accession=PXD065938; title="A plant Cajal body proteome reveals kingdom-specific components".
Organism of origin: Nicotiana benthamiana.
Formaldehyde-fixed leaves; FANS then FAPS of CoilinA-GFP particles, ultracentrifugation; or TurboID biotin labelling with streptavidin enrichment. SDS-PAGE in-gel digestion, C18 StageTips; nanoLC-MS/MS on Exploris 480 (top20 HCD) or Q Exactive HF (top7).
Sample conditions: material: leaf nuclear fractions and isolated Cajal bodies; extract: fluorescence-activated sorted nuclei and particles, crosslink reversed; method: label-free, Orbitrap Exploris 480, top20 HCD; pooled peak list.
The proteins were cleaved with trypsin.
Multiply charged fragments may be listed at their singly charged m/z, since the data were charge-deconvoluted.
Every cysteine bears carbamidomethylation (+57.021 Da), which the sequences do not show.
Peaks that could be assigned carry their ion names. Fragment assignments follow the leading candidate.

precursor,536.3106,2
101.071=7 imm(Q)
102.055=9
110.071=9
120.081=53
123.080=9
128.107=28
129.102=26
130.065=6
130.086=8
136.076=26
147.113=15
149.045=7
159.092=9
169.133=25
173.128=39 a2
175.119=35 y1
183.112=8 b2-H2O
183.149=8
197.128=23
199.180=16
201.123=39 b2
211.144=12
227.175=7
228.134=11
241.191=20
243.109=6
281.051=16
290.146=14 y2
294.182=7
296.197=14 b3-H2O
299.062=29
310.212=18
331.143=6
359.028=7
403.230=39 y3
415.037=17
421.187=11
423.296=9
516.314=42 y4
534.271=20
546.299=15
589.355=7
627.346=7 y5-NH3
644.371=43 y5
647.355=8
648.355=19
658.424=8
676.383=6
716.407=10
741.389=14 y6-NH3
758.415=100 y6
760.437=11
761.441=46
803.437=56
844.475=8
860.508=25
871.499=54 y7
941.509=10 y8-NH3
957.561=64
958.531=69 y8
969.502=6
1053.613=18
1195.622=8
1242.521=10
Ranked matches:
1) LSLNQIIDR	near certain
Modifications: none; Precursor error: -1.6 ppm; Bond coverage: 8 of 8; Precursor neutral mass: 1070.607 Da